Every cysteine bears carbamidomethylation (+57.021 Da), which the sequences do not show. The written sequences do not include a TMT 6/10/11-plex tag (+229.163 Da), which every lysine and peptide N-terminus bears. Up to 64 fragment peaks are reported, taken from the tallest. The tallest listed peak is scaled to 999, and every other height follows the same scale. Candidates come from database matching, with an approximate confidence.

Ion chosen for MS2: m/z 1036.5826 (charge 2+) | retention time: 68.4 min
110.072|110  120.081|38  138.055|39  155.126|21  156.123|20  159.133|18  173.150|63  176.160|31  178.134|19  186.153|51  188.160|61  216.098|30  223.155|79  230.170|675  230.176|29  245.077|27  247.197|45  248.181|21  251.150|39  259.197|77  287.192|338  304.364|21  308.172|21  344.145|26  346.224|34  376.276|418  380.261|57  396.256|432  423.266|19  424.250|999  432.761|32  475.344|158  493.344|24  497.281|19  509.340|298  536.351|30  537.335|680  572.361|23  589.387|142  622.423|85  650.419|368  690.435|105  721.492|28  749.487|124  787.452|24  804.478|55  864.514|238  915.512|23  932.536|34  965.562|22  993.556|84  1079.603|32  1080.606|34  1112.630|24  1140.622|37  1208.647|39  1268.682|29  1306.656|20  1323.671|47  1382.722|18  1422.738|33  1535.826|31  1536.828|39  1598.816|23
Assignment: GHIIVDEFQNTNVK [0.99]
Chemical formula: C87[13C]8H152N22[15N]2O27
Precursor mass error: +1.9 ppm
Explained intensity: 90%
Backbone bonds with an ion: 13 of 13
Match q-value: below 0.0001
Species: Homo sapiens
Order not fixed by the main ion series: none
Fragment assignments: 376.276 = y1 | 475.344 = y2 | 589.387 = y3 | 690.435 = y4 | 804.478 = y5 | 932.536 = y6 | 1079.603 = y7 | 1208.647 = y8 | 1323.671 = y9 | 1422.738 = y10 | 1535.826 = y11 | 287.192 = b1 | 424.250 = b2 | 537.335 = b3 | 650.419 = b4 | 749.487 = b5 | 864.514 = b6 | 993.556 = b7 | 497.281 = b7^2 | 1140.622 = b8 | 1268.682 = b9 | 1382.722 = b10 | 572.361 = y3-NH3 | 787.452 = y5-NH3 | 915.512 = y6-NH3 | 1306.656 = y9-NH3 | 259.197 = a1 | 396.256 = a2 | 509.340 = a3 | 622.423 = a4 | 721.492 = a5 | 965.562 = a7 | 1112.630 = a8 | 216.098 = internal-NT | 223.155 = internal-HI-CO | 245.077 = internal-DE | 251.150 = internal-HI | 344.145 = internal-VDE | 110.072 = imm(H) | 120.081 = imm(F) | 230.170 = intact tag | 1080.606 = y7 isotope | 1536.828 = y11 isotope

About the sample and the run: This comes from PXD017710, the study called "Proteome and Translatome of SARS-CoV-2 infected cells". organism=Homo sapiens. Sample details: run type: fraction series; material: cells; fraction: 4. Digestion: trypsin. Fragmentation by HCD; spectra measured on Q Exactive HF.